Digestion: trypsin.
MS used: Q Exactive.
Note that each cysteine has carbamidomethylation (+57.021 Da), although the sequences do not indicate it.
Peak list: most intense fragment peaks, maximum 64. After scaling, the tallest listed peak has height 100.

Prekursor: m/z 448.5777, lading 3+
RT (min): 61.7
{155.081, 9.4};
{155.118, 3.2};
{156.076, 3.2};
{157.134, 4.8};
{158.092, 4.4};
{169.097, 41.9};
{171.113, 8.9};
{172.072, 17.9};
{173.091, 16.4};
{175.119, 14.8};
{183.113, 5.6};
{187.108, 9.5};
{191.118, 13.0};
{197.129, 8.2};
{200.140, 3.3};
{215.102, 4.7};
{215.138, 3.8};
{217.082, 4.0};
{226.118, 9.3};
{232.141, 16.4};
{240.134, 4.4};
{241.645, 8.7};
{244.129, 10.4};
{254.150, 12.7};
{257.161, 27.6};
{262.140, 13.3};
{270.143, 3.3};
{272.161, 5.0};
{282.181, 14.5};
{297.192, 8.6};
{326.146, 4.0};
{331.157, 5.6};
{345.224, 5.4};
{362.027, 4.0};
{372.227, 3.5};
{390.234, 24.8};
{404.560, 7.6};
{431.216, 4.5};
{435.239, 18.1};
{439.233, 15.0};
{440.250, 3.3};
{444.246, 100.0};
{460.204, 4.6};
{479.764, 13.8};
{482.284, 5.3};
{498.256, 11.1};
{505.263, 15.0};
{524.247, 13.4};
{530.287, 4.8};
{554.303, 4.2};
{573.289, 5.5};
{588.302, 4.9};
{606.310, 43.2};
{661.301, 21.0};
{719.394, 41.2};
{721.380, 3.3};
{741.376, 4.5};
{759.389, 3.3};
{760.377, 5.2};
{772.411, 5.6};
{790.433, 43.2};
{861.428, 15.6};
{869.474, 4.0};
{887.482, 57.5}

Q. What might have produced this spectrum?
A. GGGLTAPALTDKDK, probability 0.99

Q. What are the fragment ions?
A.
| m/z | ion |
|---|---|
| 262.140 | y2 |
| 390.234 | y3 |
| 505.263 | y4 |
| 606.310 | y5 |
| 719.394 | y6 |
| 790.433 | y7 |
| 887.482 | y8 |
| 444.246 | y8^2 |
| 479.764 | y9^2 |
| 530.287 | y10^2 |
| 172.072 | b3 |
| 244.129 | y2-H2O |
| 372.227 | y3-H2O |
| 187.108 | y3-NH3^2 |
| 588.302 | y5-H2O |
| 869.474 | y8-H2O |
| 435.239 | y8-H2O^2 |
| 439.233 | b6-H2O |
| 169.097 | internal AP |
| 171.113 | internal GL |
| 197.129 | internal LT-H2O |
| 215.138 | internal LT |
| 217.082 | internal TD |
| 240.134 | internal APA |
| 254.150 | internal GLT-H2O |
| 270.143 | internal TAP |
| 272.161 | internal GLT |
| 282.181 | internal PAL |
| 460.204 | internal TDKD |
| 498.256 | internal PALTD |
Probably mixed in: ATDVVTVHYEGR, 3+, precursor 449.56. Ions: b2 173.091, y1 175.119, y2 232.141, y4 524.247, y5 661.301, y6 760.377, y7 861.428